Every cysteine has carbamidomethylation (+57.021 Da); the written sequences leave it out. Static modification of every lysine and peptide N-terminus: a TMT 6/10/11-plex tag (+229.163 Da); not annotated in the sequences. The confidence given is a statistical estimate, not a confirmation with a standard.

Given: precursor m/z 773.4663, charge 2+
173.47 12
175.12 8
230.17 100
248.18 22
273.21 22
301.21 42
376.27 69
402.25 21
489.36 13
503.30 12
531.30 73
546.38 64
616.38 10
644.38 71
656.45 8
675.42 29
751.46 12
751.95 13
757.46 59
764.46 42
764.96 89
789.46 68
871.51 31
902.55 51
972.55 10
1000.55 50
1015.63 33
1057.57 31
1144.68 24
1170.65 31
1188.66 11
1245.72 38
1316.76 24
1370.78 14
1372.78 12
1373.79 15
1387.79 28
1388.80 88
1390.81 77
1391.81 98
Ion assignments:
y1: 376.27
y2: 489.36
y3: 546.38
y4: 675.42
y5: 789.46
y6: 902.55
y7: 1015.63
y8: 1144.68
y9: 1245.72
b1: 301.21
b2: 402.25
b3: 531.30
b4: 644.38
b5: 757.46
b6: 871.51
b7: 1000.55
b8: 1057.57
b9: 1170.65
a1: 273.21
a3: 503.30
a4: 616.38
a7: 972.55
precursor-18^2+: 764.46
precursor-17^2+: 764.96
intact tag: 230.17
Suggested sequence: ATELLNEGLK
Probability: 0.99
Chemical formula: C63[13C]8H122N14[15N]2O21; Theoretical neutral mass: 1544.9180 Da; Mass error: +0.1 ppm; Share of listed intensity explained: 71%; Protein match: Conserved oligomeric Golgi complex subunit 4 (CTHT_0056620, G0SCB4); Taxon: Chaetomium thermophilum

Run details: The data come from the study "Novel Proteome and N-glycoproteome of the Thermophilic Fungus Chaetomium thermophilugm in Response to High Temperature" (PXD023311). Sample organism: Thermochaetoides thermophila. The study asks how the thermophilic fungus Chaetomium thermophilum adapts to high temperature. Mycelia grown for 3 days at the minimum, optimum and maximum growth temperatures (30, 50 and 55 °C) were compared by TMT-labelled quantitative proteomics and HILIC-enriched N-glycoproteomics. Sample details: strain: CGMCC 3.17990; material: mycelium; medium: CCM medium; time: 3 days growth; temperature: 30, 50 and 55 °C mixed in one TMT set; fraction: 18. Proteolytic enzyme: trypsin. Instrument: Q Exactive Plus, HCD.